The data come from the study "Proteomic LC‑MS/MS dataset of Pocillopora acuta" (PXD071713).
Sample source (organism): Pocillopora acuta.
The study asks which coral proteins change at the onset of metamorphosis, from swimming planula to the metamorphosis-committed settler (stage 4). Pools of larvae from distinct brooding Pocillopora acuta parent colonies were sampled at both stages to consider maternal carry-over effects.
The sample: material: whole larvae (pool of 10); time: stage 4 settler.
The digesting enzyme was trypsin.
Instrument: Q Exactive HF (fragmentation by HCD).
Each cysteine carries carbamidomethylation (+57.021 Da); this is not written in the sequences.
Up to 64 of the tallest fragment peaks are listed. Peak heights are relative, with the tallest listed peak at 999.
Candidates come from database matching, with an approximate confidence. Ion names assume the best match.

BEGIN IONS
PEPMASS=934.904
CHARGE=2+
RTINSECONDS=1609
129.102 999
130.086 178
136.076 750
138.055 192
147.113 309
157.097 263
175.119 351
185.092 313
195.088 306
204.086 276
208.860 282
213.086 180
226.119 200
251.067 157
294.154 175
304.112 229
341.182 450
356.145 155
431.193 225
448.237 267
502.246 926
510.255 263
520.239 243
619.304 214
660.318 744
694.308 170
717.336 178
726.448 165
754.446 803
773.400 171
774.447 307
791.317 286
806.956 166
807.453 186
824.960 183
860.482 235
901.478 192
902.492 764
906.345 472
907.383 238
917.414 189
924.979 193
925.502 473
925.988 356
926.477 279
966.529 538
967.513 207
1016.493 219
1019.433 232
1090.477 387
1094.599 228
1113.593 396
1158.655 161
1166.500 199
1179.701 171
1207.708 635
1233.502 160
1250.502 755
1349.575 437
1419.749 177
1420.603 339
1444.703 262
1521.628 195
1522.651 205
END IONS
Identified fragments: y1 +K (147.113), y4 +PEE (502.246), y6 +CE (791.317), y7 +D (906.345), y8 +I (1019.433), y9 +A (1090.477), y10 +C (1250.502), y11 +V (1349.575), y12 +A (1420.603), y13 +T (1521.628), b2 +SP (185.092), b5 +YTA (520.239), b6 +V (619.304), y1-H2O (129.102), y1-NH3 (130.086), b4-H2O (431.193), a2 (157.097), internal-EPE (356.145), imm. Y (136.076)
Leading candidate: SPYTAVCAIDCEPEEK - 0.99
Chemical formula: C78H121N19O30S2; Calculated monoisotopic mass: 1867.7968 Da; Share of listed intensity explained: 37%; Backbone bonds with an ion: 11 of 15; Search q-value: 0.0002